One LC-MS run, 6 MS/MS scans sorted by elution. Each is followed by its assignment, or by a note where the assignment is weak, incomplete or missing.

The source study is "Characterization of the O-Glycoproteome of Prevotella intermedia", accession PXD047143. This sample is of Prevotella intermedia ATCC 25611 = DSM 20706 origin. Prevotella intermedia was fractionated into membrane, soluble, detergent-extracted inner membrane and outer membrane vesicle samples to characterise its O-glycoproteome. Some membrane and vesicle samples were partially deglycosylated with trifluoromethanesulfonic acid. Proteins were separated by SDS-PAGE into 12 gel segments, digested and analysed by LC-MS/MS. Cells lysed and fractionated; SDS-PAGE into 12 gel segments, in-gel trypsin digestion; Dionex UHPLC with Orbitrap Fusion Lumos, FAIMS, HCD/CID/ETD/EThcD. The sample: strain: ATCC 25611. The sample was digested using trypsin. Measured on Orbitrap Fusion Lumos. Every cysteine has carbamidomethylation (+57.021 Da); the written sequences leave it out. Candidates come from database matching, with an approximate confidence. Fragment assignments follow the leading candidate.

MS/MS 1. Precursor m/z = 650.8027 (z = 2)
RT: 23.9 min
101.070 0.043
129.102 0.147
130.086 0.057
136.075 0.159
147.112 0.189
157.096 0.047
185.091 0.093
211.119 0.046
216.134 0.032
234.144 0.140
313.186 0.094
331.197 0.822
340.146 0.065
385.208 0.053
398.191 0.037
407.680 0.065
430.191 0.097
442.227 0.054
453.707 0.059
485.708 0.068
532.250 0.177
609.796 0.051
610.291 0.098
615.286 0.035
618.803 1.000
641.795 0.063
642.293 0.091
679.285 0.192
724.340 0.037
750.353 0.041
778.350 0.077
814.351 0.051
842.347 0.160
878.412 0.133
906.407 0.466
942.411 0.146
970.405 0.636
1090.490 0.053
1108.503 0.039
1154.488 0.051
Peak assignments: none
Sequence: not identified

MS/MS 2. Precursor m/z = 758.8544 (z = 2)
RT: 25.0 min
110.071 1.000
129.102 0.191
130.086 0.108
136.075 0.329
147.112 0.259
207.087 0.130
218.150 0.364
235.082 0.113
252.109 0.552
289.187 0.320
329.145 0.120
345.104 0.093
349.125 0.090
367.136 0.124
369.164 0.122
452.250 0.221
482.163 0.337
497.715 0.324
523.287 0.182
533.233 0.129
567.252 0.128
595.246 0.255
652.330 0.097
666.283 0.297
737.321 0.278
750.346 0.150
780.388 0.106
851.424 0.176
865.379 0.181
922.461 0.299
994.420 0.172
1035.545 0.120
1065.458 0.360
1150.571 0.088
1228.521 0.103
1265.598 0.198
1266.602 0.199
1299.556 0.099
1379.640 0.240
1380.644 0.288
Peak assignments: H immonium (110.071), b2 (252.109), y2 (218.150), b10 (1065.458), b4 (482.163), Y immonium (136.075), b9++ (497.715), y3 (289.187), y9 (922.461), b6 (666.283), y13 M+1 (1380.644), b7 (737.321), y1 (147.112), b5 (595.246), y13 (1379.640), y4 (452.250), y12 M+1 (1266.602), y12 (1265.598), y1-H2O (129.102), y5 (523.287), b8 (865.379), y8 (851.424), b9 (994.420), p-NH3++ (750.346), b10++ (533.233), a5 (567.252), b3 (367.136), b7++ (369.164), int(AQE) (329.145), y10 (1035.545), b2-NH3 (235.082), y1-NH3 (130.086), y7 (780.388), b11 (1228.521), b12 (1299.556), y6 (652.330), int(NDD) (345.104), b3-H2O (349.125), y11 (1150.571)
Sequence: HNDDIAAQEAYAAK
Confidence: 75%

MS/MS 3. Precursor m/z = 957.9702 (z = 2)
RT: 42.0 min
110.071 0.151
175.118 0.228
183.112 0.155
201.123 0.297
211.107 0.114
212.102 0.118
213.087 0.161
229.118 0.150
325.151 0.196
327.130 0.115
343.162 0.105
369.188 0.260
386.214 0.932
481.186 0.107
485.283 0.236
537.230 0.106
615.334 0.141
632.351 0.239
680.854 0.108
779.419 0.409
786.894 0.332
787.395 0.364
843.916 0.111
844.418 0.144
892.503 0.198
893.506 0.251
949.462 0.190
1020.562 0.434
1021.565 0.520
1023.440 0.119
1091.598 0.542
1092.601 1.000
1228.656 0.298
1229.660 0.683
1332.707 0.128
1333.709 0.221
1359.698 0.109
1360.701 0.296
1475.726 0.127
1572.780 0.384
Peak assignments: y9 M+1 (1092.601), y3 (386.214), y10 M+1 (1229.660), y9 (1091.598), y8 M+1 (1021.565), y8 (1020.562), y6 (779.419), y10 (1228.656), a2 (201.123), y11 M+1 (1360.701), y3-NH3 (369.188), y7 M+1 (893.506), y5 (632.351), y4 (485.283), y1 (175.118), y7 (892.503), b3-H2O (325.151), int(PD) (213.087), H immonium (110.071), b2 (229.118), int(NP) (212.102), int(NPD) (327.130), b2-H2O (211.107), y11 (1359.698), int(PDMH) (481.186), b5-H2O (537.230), b3 (343.162)
Sequence: EVNPDMHAQIFFVPNR isolated at M+1
Confidence: 98%

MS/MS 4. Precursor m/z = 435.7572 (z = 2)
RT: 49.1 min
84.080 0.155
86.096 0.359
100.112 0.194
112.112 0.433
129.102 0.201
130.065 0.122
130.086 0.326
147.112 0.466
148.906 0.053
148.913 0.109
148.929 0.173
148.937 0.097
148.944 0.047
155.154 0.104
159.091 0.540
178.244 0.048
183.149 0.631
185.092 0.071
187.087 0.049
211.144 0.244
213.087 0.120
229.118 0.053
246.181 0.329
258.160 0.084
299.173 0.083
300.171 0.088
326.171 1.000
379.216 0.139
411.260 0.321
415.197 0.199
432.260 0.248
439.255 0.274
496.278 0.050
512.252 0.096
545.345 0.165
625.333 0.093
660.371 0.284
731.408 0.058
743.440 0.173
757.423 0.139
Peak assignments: b3 (326.171), a2 (183.149), W immonium (159.091), y1 (147.112), a1 (112.112), L/I immonium (86.096), y2 (246.181), y1-NH3 (130.086), a4 (411.260), y5 (660.371), b4 (439.255), y3 (432.260), b2 (211.144), y1-H2O (129.102), int(DIW) (415.197), y4 (545.345), K-NH3 immonium (84.080), b5 (625.333), int(IW) (300.171), y6 (731.408), int(DI) (229.118)
Sequence: [Delta:H(2)C(2)]-LADIWVK
Confidence: 90%

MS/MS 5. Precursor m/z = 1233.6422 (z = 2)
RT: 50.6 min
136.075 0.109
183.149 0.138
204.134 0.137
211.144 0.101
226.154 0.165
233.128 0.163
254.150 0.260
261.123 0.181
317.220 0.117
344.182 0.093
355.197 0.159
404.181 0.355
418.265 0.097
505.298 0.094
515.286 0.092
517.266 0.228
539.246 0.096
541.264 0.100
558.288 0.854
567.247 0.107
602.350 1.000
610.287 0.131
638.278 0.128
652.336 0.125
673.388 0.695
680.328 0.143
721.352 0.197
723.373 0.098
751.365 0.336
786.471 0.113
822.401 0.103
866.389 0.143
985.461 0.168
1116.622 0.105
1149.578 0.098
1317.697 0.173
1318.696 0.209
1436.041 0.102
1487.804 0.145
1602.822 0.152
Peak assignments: y6 (602.350), y7 (673.388), int(PYE[Methyl]) (404.181), b6 (751.365), b4 (517.266), y13 M+1 (1318.696), int(PY) (261.123), y13 (1317.697), int(PY-CO) (233.128), y16 (1602.822), y15 (1487.804), b5 (680.328), a2 (183.149), y2 (204.134), int(PYE[Methyl]YA) (638.278), a5 (652.336), y3 (317.220), y8 (786.471), Y immonium (136.075), int(PYE[Methyl]Y) (567.247), y11 (1116.622), b2 (211.144), a6 (723.373), b10 (1149.578), y4 (418.265), y5 (505.298)
Sequence: LPYE[Methyl]YALDGISNTQTIAPSTLGK
Confidence: 85%

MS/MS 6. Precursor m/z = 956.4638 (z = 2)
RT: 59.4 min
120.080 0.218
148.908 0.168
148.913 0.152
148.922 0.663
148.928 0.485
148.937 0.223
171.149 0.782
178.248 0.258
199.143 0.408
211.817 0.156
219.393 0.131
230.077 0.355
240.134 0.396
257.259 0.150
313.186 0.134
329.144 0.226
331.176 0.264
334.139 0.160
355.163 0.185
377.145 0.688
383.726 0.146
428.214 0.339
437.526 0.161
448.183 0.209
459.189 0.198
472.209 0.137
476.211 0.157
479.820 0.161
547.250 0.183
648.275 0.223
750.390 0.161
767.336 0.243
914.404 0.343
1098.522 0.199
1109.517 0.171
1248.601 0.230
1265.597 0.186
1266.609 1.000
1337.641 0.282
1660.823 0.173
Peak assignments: y10 (1266.609), a2 (171.149), int(NDF) (377.145), b2 (199.143), int(APA) (240.134), y6 (914.404), b4 (428.214), y11 (1337.641), y5 (767.336), y10-H2O (1248.601), int(VND) (329.144), y4-H2O (648.275), F immonium (120.080), int(NDFA) (448.183), y8 (1098.522), int(DFA) (334.139), int(VNDF) (476.211), b3 (313.186)
Sequence: VVNDFAPAAIFTW[Dioxidation]DWK
Confidence: 45%
Other candidates: VVNDFAPAAIFTWDW[Dioxidation]K, probability 40%
The peaks do not settle the modification site.